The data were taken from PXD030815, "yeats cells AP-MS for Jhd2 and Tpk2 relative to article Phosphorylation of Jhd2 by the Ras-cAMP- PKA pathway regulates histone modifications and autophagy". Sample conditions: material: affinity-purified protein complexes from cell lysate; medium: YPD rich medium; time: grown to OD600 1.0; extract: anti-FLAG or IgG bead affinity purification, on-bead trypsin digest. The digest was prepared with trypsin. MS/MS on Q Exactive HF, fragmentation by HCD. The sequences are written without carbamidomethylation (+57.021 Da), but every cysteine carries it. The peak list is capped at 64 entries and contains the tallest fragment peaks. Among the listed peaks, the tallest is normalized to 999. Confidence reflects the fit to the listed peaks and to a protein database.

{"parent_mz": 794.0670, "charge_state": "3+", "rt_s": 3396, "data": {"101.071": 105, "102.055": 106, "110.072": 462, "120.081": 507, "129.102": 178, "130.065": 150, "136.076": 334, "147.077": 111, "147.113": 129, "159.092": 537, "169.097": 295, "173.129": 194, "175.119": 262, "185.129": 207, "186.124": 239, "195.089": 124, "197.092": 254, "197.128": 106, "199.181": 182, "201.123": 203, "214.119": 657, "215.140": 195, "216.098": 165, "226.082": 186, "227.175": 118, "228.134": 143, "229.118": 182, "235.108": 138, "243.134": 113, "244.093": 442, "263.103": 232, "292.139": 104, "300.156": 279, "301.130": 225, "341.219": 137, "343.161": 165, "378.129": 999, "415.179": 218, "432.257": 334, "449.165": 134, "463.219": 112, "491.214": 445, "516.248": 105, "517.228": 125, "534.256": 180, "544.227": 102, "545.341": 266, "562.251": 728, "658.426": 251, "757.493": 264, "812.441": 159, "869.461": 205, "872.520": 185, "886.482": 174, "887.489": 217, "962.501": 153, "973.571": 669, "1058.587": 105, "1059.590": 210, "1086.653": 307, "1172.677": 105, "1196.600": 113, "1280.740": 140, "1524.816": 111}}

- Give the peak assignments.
  m/z 175.119: y1
m/z 432.257: y4
m/z 545.341: y5
m/z 658.426: y6
m/z 757.493: y7
m/z 872.520: y8
m/z 973.571: y9
m/z 1086.653: y10
m/z 1280.740: y12
m/z 1524.816: y14
m/z 812.441: y15^2
m/z 869.461: y16^2
m/z 962.501: y17^2
m/z 214.119: b2
m/z 343.161: b3
m/z 197.092: b2-17
m/z 186.124: a2
m/z 102.055: immonium E
m/z 110.072: immonium H
m/z 159.092: immonium W

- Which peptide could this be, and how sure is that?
  VNENWNVEDGHITDVLLGSLR
Confidence: 99%

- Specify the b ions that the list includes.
  b2 and b3.

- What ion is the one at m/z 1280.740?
  The signal at m/z 1280.740 corresponds to y12, namely the last 12 residues (GHITDVLLGSLR), charge 1+.

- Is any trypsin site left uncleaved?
  Count: 0.